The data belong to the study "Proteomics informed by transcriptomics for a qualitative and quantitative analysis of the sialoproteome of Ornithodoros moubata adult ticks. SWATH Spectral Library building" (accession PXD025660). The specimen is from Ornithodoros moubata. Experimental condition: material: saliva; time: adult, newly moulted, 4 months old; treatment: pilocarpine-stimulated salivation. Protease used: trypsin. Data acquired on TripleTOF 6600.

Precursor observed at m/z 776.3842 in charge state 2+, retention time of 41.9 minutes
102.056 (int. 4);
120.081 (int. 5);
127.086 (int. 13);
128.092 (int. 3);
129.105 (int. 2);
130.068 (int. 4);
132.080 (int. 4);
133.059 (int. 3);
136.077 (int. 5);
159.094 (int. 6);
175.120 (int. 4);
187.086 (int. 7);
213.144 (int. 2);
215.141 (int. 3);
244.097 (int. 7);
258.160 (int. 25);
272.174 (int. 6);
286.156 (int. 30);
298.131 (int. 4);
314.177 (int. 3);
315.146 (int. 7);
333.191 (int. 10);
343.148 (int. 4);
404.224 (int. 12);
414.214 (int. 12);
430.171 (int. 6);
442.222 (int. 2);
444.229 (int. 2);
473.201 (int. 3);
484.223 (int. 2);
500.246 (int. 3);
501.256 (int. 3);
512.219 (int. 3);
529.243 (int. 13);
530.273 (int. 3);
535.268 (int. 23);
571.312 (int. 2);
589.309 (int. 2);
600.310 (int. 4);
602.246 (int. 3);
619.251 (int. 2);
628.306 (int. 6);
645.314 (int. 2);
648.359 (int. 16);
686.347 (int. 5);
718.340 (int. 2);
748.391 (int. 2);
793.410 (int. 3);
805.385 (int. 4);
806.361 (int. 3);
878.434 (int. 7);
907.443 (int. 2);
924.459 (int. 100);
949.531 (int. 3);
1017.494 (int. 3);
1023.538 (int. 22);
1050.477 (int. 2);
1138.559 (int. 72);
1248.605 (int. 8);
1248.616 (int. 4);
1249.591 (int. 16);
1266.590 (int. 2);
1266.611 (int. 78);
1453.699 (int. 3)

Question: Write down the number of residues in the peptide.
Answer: It has 13 residues.

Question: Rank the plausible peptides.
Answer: VWQDVFEIMAGTR
Probability: 0.99

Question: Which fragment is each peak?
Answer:
175.120,y1 +R
333.191,y3 +GT
404.224,y4 +A
535.268,y5 +M
648.359,y6 +I
924.459,y8 +FE
1023.538,y9 +V
1138.559,y10 +D
1266.611,y11 +Q
286.156,b2 +VW
414.214,b3 +Q
529.243,b4 +D
628.306,b5 +V
1017.494,b8 +FEI
907.443,y8-NH3
1248.605,y11-H2O
1249.591,y11-NH3
718.340,y12-NH3 2+
512.219,b4-NH3
258.160,a2
600.310,a5
244.097,internal QD
315.146,internal WQ
430.171,internal WQD
102.056,immonium E
120.081,immonium F
159.094,immonium W

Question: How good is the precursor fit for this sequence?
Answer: That is an error of -0.8 ppm, since the calculated m/z is 776.3849.

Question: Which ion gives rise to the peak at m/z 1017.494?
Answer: You are looking at b8 at m/z 1017.494, which corresponds to the first 8 residues (VWQDVFEI), charge 1+.

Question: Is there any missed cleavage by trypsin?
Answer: None were missed.